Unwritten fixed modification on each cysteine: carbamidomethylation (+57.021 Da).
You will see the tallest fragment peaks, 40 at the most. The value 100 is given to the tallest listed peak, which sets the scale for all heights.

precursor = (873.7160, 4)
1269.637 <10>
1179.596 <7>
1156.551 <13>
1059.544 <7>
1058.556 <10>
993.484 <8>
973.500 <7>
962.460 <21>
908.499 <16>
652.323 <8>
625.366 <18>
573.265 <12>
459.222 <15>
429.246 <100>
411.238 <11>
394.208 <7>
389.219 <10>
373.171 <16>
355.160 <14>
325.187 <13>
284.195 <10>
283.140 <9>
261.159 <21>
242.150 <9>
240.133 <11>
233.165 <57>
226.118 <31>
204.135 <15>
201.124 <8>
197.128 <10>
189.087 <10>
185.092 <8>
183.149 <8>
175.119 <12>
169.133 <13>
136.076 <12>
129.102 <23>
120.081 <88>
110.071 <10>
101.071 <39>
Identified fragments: Imm-Q at 101.071, Imm-F at 120.081, y1-H2O at 129.102, PV-CO internal at 169.133, PV internal at 197.128, y2 at 204.135, QP internal at 226.118, a2 at 233.165, LQ internal at 242.150, b2 at 261.159, PQG internal at 283.140, LLG internal at 284.195, QPV internal at 325.187, b3 at 389.219, y4-H2O at 411.238, y4 at 429.246, y6 at 625.366, y8 at 908.499, y22²⁺ at 1269.637
Candidate: FLQPVQKIDM(ox)NLTDLLGELQRDPWPVPQGK (60%)
Neutral mass: 3490.835 Da

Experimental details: The specimen is from Homo sapiens. Proteins were digested with trypsin. Precursor fragmentation: HCD.